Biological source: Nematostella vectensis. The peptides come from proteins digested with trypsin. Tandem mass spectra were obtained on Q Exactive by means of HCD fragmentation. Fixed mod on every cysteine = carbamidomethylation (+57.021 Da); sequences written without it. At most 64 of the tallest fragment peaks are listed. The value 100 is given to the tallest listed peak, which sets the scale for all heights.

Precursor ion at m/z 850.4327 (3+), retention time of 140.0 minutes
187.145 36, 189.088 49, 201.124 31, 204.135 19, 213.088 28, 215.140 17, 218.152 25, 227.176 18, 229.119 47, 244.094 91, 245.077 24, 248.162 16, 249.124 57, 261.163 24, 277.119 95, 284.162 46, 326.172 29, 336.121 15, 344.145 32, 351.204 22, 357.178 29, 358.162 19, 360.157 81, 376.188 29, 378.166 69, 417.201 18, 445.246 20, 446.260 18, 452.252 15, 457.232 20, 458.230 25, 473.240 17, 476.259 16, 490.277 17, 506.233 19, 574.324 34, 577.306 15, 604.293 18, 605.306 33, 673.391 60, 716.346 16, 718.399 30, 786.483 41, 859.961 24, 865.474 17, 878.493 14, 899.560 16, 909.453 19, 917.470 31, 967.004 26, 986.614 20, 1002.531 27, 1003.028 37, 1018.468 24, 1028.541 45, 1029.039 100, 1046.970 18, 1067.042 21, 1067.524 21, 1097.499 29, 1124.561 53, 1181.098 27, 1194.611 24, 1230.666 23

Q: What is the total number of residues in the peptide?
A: 23 residues long.

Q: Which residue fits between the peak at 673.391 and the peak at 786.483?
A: The residue matching the gap of 113.092 is leucine or isoleucine (L/I), residue mass 113.084.

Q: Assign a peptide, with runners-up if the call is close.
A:
1) STLDEAVDSLCKDESLLVQEVAK [firm]

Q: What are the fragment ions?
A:
ion	m/z
b2	189.088
y2-NH3	201.124
y2	218.152
b3-H2O	284.162
int. VQE	357.178
int. LDE	358.162
b4	417.201
y4	446.260
y5	574.324
y6	673.391
b7	716.346
y7	786.483
y15^2+	859.961
y8	899.560
y16^2+	917.470
y17^2+	967.004
y18^2+	1002.531
y18^2+ isotope	1003.028
y19^2+	1067.042
y20^2+	1124.561
y21^2+	1181.098
y11	1230.666

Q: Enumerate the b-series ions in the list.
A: b2, b4 and b7.

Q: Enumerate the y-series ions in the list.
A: y2, y4, y5, y6, y7, y8, y11, y15, y16, y17, y18, y19, y20 and y21.

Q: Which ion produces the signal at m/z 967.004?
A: What appears at m/z 967.004 is y17^2+, namely the last 17 residues (VDSLCKDESLLVQEVAK), charge 2+.

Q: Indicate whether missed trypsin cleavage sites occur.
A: Number missed: 1, directly after K12.